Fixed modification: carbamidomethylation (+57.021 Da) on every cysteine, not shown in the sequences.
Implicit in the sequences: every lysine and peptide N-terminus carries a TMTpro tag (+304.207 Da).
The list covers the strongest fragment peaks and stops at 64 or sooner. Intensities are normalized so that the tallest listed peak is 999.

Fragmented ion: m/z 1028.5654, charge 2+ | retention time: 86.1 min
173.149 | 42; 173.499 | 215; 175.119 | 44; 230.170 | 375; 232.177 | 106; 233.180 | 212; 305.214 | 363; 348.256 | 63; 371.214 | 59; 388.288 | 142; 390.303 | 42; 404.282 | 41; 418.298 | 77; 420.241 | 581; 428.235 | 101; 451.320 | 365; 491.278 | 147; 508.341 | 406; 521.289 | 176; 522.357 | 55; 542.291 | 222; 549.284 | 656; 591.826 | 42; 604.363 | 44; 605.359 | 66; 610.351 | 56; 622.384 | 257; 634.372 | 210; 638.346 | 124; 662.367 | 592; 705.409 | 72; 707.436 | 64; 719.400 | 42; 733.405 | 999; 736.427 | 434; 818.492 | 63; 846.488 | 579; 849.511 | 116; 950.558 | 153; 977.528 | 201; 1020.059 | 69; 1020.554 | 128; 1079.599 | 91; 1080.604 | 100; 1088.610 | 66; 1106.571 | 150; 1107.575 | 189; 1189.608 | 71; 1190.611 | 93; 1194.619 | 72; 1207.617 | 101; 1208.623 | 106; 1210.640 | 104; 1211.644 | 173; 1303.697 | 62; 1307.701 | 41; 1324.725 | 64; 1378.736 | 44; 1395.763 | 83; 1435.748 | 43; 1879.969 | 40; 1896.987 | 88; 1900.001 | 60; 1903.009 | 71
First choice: DEIAIMETINNGK (99%)
Modified residues: only the fixed ones; Monoisotopic mass: 2055.1167 Da; Precursor error: -0.2 ppm; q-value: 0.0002; Order not shown by the fragments: none
Peaks accounted for:
173.149 | 42 (unassigned); 173.499 | 215 (unassigned); 175.119 | 44 (unassigned); 230.170 | 375 (unassigned); 232.177 | 106 (unassigned); 233.180 | 212 (unassigned); 305.214 | 363 (cleaved tag); 348.256 | 63 (unassigned); 371.214 | 59 (unassigned); 388.288 | 142 (unassigned); 390.303 | 42 (unassigned); 404.282 | 41 (unassigned); 418.298 | 77 (unassigned); 420.241 | 581 (b1); 428.235 | 101 (unassigned); 451.320 | 365 (y1); 491.278 | 147 (unassigned); 508.341 | 406 (y2); 521.289 | 176 (a2); 522.357 | 55 (unassigned); 542.291 | 222 (unassigned); 549.284 | 656 (b2); 591.826 | 42 (unassigned); 604.363 | 44 (unassigned); 605.359 | 66 (y3-NH3); 610.351 | 56 (unassigned); 622.384 | 257 (y3); 634.372 | 210 (a3); 638.346 | 124 (unassigned); 662.367 | 592 (b3); 705.409 | 72 (a4); 707.436 | 64 (unassigned); 719.400 | 42 (y4-NH3); 733.405 | 999 (b4); 736.427 | 434 (y4); 818.492 | 63 (a5); 846.488 | 579 (b5); 849.511 | 116 (y5); 950.558 | 153 (y6); 977.528 | 201 (b6); 1020.059 | 69 (precursor-NH3++); 1020.554 | 128 (precursor-NH3++ isotope); 1079.599 | 91 (y7); 1080.604 | 100 (y7 isotope); 1088.610 | 66 (unassigned); 1106.571 | 150 (b7); 1107.575 | 189 (b7 isotope); 1189.608 | 71 (b8-H2O); 1190.611 | 93 (b8-H2O isotope); 1194.619 | 72 (unassigned); 1207.617 | 101 (b8); 1208.623 | 106 (b8 isotope); 1210.640 | 104 (y8); 1211.644 | 173 (unassigned); 1303.697 | 62 (unassigned); 1307.701 | 41 (unassigned); 1324.725 | 64 (unassigned); 1378.736 | 44 (unassigned); 1395.763 | 83 (unassigned); 1435.748 | 43 (unassigned); 1879.969 | 40 (unassigned); 1896.987 | 88 (unassigned); 1900.001 | 60 (unassigned); 1903.009 | 71 (unassigned)

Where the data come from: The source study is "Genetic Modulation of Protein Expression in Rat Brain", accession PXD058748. Organism: Rattus norvegicus. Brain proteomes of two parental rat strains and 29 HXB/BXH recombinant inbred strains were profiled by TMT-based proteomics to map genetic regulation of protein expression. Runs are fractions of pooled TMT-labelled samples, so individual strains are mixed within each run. Sample details: material: whole brain. Digestion protease: trypsin. The mass spectrometer used was Orbitrap Fusion, with HCD as the fragmentation method.